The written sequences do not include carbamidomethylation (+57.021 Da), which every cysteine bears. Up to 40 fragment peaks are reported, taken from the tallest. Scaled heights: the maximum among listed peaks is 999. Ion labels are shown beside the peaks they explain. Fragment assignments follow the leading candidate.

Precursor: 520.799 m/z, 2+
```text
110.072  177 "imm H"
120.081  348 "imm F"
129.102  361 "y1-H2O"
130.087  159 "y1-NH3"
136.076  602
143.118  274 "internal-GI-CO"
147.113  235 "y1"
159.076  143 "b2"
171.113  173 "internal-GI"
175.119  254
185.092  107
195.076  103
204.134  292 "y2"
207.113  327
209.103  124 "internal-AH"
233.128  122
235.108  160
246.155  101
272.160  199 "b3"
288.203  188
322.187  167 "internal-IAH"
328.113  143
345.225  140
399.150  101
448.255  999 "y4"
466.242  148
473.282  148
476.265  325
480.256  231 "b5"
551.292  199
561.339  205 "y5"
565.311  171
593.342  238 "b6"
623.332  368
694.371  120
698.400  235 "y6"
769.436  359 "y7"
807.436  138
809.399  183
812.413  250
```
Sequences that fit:
* TGIAHIPFGK: 99%
Modifications: none; From protein: Ribosomal protein (LOC100842737, I1HJY8); Residues: 280-289; Taxon: Brachypodium distachyon; Neutral mass: 1039.583 Da; Order taken from the database: T1-G2, P7-F8

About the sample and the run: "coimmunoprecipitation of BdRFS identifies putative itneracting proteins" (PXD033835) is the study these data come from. Sample from Brachypodium distachyon. Experimental condition: material: leaf; health: healthy; extract: co-immunoprecipitation eluate, in-gel trypsin digest. Digestion was done with trypsin. Acquisition was done on Q Exactive HF. The software merged each recognised isotope cluster into one peak at charge 1.